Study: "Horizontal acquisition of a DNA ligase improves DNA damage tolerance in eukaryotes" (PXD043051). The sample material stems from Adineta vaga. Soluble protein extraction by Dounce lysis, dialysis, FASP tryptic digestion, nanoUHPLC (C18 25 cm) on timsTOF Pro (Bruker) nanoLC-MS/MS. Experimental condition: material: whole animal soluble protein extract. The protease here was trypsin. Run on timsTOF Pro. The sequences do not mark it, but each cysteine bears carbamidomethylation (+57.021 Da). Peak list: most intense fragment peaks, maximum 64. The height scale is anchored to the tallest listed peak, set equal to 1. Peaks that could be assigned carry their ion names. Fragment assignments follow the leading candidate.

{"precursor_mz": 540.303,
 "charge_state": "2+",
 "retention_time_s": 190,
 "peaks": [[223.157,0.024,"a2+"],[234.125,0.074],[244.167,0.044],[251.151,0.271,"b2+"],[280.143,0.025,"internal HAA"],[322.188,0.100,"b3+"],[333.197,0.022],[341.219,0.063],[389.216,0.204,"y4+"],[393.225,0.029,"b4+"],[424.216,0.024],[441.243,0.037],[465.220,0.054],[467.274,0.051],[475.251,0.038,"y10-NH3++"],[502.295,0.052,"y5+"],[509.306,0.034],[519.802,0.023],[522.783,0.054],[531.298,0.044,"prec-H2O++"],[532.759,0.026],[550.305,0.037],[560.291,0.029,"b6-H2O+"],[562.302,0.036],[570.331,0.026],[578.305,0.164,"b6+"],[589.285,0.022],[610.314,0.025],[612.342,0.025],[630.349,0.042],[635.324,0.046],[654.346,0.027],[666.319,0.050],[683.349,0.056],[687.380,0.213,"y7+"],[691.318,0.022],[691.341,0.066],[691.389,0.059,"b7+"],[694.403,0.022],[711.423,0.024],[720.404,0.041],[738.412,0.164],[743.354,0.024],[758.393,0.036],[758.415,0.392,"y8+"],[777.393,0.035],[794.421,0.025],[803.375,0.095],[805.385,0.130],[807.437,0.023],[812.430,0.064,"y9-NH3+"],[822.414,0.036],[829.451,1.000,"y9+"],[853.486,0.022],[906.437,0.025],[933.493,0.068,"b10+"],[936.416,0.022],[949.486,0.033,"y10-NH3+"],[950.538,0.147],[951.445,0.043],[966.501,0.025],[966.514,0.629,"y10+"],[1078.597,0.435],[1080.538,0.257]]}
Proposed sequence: LHAAGQIGGQK (very strong, 99%)
Calculated monoisotopic mass: 1078.5883 Da
Share of listed intensity explained: 57%
Bonds covered: 7 of 10
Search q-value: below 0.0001
Measured neutral mass: 1078.591 Da
Order not fixed by the main ion series: G5-Q6, G8-Q10
Probable second peptide in the scan: KPATATPAPPK (2+, m/z 539.82): y2+ 244.167, y3+ 341.219, y5+ 509.306, b8+ 738.412, y10+ 950.538